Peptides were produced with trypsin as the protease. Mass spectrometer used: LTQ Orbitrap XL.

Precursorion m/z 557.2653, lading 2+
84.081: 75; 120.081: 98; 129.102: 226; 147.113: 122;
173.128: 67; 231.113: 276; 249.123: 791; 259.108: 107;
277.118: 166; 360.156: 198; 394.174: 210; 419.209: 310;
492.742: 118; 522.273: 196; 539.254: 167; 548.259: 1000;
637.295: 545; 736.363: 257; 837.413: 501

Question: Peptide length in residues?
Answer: Residue count: 9.

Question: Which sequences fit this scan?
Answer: EFTVDKSC(cam)K
Conf.: 0.99

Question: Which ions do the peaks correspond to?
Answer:
* 84.081 = immonium K-NH3
* 120.081 = immonium F
* 129.102 = y1-H2O+
* 147.113 = y1+
* 249.123 = a2+
* 259.108 = b2-H2O+
* 277.118 = b2+
* 360.156 = b3-H2O+
* 394.174 = y3+
* 419.209 = y7++
* 492.742 = y8++
* 522.273 = y4+
* 548.259 = precursor-H2O++
* 637.295 = y5+
* 736.363 = y6+
* 837.413 = y7+

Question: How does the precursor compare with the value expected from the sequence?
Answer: The computed m/z is 557.2659; the error is therefore -1.0 ppm.

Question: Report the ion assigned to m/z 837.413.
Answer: The ion observed at m/z 837.413 is y7+. It represents the last 7 residues (TVDKSCK), charge 1+.

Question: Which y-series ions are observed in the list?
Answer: y1, y3, y4, y5, y6, y7 and y8.

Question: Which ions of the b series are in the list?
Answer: b2.